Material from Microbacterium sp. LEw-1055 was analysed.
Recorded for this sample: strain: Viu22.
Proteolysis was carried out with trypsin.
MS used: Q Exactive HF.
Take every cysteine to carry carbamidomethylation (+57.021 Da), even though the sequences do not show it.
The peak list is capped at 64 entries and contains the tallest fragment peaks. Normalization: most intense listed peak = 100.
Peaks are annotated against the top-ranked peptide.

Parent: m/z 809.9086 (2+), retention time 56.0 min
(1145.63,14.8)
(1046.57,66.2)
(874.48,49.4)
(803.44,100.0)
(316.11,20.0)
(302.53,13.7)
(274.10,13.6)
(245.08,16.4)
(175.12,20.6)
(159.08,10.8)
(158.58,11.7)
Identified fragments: y7 = 803.44, y10 = 1046.57, y8 = 874.48, y1 = 175.12, int(ADE) = 316.11, int(DE) = 245.08, y11 = 1145.63, b3 = 274.10, b2 = 159.08
Peptide matches:
1. SADEAVTAAPPSALYR, 90%
Chemical formula: C70H111N19O25; Error: +1.7 ppm; Share of listed intensity explained: 92%; Cleavages seen: 7 of 15; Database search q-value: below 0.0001; Order taken from the database: S1-A2, E4-A5, T7-A8, P10-Y15